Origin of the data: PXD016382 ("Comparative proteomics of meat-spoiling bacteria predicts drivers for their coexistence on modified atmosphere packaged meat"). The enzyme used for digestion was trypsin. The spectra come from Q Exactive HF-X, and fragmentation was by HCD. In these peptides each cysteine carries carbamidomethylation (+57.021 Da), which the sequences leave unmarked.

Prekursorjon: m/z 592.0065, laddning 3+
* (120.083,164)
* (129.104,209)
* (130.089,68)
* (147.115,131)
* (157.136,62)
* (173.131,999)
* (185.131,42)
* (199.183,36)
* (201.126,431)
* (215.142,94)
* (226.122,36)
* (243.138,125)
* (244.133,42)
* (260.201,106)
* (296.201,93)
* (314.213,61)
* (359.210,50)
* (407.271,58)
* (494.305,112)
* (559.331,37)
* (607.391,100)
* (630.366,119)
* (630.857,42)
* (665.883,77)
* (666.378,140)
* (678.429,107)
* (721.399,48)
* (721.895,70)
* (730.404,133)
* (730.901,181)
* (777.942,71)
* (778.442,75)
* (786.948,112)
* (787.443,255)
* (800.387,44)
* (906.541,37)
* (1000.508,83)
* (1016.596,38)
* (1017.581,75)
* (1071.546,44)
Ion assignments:
- 173.131: a2
- 201.126: b2
- 787.443: y14²⁺
- 129.104: y1-H2O
- 730.901: y13²⁺
- 120.083: immonium F
- 666.378: y12²⁺
- 147.115: y1
- 243.138: int LE
- 494.305: y4
- 678.429: y6
- 260.201: y2
- 607.391: y5
- 215.142: int LE-CO
- 296.201: b3-H2O
- 1017.581: y9
- 721.895: y13-H2O²⁺
- 130.089: y1-NH3
- 157.136: int LA-CO
- 314.213: b3
- 407.271: y3
- 244.133: int DK
- 185.131: int LA
- 630.857: y11²⁺
- 906.541: y8
Shortlist:
1. SLLEADKQ[Ammonia-loss]DLALSFLK, 0.35
Neutral mass: 1772.998 Da